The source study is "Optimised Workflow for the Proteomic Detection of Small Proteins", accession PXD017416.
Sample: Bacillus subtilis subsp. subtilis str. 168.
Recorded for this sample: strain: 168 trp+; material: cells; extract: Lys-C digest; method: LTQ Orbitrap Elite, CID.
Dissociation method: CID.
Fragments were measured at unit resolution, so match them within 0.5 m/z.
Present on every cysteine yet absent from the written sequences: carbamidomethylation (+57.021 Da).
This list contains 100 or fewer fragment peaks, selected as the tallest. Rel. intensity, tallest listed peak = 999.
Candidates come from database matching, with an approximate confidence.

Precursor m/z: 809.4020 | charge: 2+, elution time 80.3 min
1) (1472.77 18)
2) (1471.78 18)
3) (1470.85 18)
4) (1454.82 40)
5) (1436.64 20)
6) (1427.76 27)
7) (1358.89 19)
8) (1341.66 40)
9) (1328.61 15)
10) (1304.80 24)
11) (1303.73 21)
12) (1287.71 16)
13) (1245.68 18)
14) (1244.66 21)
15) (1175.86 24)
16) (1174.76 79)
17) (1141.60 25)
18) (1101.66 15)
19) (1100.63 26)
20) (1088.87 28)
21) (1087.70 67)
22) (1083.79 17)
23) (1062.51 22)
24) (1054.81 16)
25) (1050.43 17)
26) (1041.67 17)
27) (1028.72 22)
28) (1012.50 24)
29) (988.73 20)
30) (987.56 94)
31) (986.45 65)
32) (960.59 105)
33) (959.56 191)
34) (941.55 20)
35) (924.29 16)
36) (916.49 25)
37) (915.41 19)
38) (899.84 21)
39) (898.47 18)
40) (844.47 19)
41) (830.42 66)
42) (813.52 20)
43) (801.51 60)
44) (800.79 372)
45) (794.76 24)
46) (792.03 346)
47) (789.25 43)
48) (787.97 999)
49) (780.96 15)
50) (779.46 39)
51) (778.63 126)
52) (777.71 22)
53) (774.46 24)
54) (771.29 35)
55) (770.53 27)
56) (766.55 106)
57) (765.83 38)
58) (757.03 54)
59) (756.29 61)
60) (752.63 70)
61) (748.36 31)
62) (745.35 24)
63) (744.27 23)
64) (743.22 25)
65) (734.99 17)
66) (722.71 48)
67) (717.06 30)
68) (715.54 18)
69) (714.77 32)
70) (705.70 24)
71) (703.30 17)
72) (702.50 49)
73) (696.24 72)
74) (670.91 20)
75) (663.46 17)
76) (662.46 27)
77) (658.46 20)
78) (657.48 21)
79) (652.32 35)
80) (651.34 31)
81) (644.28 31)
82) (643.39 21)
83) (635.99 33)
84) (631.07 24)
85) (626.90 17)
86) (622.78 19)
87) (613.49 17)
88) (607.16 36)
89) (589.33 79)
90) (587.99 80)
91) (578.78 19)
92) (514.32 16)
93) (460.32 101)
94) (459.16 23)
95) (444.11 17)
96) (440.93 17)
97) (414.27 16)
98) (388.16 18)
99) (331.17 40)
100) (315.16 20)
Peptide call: [Carbamyl]-AAEESKEQIEEALK
Probability correct: 90%
Alternative assignments: none close
Modifications: carbamylation on the N-terminus
Theoretical neutral mass: 1616.7893 Da
Error: +0.1 ppm
Intensity explained: 30%
Bond coverage: 9 of 13
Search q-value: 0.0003
Species: Bacillus subtilis
Neutral mass: 1616.789 Da
Order not shown by the fragments: A1-E3, A12-K14
Assignments:
y3	331.17
y4	460.32
y10²⁺	587.99
y5	589.33
y6	702.50
y6 M+1	703.30
b7-NH3	771.29
parent-H2O²⁺	800.79
y7	830.42
b8	916.49
y8-H2O	941.55
y8	959.56
y8 M+1	960.59
b9-NH3	1012.50
y9	1087.70
y9 M+1	1088.87
b10-NH3	1141.60
y10	1174.76
y10 M+1	1175.86
y11	1303.73
b12-NH3	1341.66
b13-NH3	1454.82